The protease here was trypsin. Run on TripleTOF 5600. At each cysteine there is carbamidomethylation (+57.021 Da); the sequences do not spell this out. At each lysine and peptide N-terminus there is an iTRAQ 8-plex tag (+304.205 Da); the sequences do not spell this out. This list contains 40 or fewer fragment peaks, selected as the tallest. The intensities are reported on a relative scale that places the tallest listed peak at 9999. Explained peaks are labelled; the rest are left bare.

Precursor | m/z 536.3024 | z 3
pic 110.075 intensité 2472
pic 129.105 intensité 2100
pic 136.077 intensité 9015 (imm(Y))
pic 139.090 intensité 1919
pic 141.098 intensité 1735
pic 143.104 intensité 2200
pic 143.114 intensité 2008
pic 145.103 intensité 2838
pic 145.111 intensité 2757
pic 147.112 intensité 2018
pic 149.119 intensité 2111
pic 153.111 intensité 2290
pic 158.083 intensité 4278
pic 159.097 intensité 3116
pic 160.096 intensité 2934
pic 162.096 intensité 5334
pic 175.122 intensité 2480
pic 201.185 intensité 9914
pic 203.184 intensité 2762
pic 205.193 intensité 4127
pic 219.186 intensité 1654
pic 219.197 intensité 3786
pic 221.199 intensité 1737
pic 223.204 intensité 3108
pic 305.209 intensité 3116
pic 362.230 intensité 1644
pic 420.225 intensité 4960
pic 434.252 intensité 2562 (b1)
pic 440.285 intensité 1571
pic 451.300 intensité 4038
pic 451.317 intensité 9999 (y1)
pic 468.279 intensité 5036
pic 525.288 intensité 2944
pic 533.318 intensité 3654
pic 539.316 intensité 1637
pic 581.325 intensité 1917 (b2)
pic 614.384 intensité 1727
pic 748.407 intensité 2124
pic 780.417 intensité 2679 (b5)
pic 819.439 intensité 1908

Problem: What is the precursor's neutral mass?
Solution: Applying (m/z − 1.00728) × 3 yields 1605.885 Da.

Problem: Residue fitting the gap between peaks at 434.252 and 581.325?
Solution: A difference of 147.073 is observed; it matches phenylalanine (F), residue mass 147.068.

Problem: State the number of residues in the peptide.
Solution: 9 residues in total.

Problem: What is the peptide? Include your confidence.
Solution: EFAAGYNVK
Conf.: 99%
Runners-up: none

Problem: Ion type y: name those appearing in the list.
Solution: y1.

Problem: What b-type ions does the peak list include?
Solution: b1, b2 and b5.

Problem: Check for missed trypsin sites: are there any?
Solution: It has none.